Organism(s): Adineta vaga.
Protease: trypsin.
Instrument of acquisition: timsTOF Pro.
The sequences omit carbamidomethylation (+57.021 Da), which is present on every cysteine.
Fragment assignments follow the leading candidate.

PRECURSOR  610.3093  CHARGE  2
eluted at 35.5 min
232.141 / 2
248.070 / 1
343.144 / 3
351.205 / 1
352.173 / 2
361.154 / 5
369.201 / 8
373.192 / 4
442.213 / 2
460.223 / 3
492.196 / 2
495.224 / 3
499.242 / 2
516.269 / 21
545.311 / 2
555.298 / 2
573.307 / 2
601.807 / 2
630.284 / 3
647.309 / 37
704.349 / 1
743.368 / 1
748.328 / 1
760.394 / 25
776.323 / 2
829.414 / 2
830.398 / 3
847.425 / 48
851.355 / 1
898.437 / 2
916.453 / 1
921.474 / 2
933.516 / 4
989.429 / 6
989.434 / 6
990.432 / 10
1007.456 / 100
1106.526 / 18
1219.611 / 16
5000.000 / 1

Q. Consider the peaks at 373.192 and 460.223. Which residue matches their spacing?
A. It works out to 87.031, which fits serine (S) (residue mass 87.032).

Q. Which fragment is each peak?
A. 232.141 y2+, 248.070 int(CS), 343.144 int(CSL-H2O), 352.173 y3-NH3+, 361.154 int(CSL), 369.201 y3+, 373.192 b3+, 442.213 b4-H2O+, 460.223 b4+, 492.196 int(CSLM), 495.224 y8-H2O++, 499.242 y4-NH3+, 516.269 y4+, 545.311 a5+, 555.298 b5-H2O+, 573.307 b5+, 630.284 y5-NH3+, 647.309 y5+, 704.349 b6+, 743.368 y6-NH3+, 760.394 y6+, 829.414 y7-H2O+, 830.398 y7-NH3+, 847.425 y7+, 990.432 y8-NH3+, 1007.456 y8+, 1106.526 y9+, 1219.611 p+

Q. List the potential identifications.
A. LVCSLMFHGR (0.99)

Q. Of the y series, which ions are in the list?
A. y2, y3, y4, y5, y6, y7, y8 and y9.

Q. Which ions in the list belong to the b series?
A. b3, b4, b5 and b6.

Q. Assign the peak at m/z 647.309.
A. Ion y5+ is the peak at m/z 647.309: the last 5 residues (MFHGR), charge 1+.